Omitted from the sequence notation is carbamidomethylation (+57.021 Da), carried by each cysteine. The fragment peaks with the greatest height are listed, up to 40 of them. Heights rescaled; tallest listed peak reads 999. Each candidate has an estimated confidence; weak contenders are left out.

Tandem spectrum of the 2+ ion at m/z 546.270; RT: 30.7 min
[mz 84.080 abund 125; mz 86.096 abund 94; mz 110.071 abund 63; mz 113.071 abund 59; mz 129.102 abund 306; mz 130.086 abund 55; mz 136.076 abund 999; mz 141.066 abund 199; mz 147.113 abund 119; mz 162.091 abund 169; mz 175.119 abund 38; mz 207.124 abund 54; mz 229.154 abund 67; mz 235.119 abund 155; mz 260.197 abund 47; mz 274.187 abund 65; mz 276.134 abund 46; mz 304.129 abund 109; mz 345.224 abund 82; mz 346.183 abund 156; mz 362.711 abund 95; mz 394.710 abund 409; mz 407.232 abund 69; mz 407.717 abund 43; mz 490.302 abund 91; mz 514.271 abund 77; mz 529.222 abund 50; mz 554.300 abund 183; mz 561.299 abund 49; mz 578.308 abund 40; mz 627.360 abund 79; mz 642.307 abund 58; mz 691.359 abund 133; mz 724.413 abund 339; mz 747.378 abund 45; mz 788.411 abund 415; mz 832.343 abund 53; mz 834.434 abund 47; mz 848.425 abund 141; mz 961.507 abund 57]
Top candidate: (+26.02)-GGYPHFM(+15.99)LK, 85% / something unlisted, 15%
Modifications: an acetaldehyde adduct on the N-terminus and oxidation on M7 | Calculated monoisotopic mass: 1090.5270 Da | Cleavages seen: 7 of 8 | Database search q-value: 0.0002 | Protein: Glutamine--fructose-6-phosphate aminotransferase [isomerizing] (glmS, A0A1P8JKJ2) | Precursor neutral mass: 1090.525 Da
Peak annotations:
[mz 84.080 abund 125 = imm(K-NH3); mz 86.096 abund 94 = imm(L/I); mz 110.071 abund 63 = imm(H); mz 113.071 abund 59 = a2; mz 129.102 abund 306 = y1-H2O; mz 130.086 abund 55 = y1-NH3; mz 136.076 abund 999 = imm(Y); mz 141.066 abund 199 = b2; mz 147.113 abund 119 = y1; mz 162.091 abund 169 = ?; mz 175.119 abund 38 = ?; mz 207.124 abund 54 = internal PH-CO; mz 229.154 abund 67 = ?; mz 235.119 abund 155 = internal PH; mz 260.197 abund 47 = y2; mz 274.187 abund 65 = ?; mz 276.134 abund 46 = a3; mz 304.129 abund 109 = b3; mz 345.224 abund 82 = ?; mz 346.183 abund 156 = y5 2+; mz 362.711 abund 95 = y6-CH4SO 2+; mz 394.710 abund 409 = y6 2+; mz 407.232 abund 69 = y3; mz 407.717 abund 43 = ?; mz 490.302 abund 91 = y4-CH4SO; mz 514.271 abund 77 = precursor-CH4SO 2+; mz 529.222 abund 50 = internal PHFM(+15.99); mz 554.300 abund 183 = y4; mz 561.299 abund 49 = ?; mz 578.308 abund 40 = ?; mz 627.360 abund 79 = y5-CH4SO; mz 642.307 abund 58 = internal PHFM(+15.99)L; mz 691.359 abund 133 = y5; mz 724.413 abund 339 = y6-CH4SO; mz 747.378 abund 45 = ?; mz 788.411 abund 415 = y6; mz 832.343 abund 53 = b7; mz 834.434 abund 47 = ?; mz 848.425 abund 141 = ?; mz 961.507 abund 57 = ?]

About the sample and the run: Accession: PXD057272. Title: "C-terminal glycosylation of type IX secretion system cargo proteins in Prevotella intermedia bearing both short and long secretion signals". organism=Prevotella intermedia ATCC 25611 = DSM 20706. Recorded for this sample: strain: ATCC 25611; medium: brain-heart infusion and tryptic soy broth with hemin, vitamin K and cysteine; time: 24 h growth. The proteins were cleaved with trypsin. Source instrument: Orbitrap Fusion Lumos.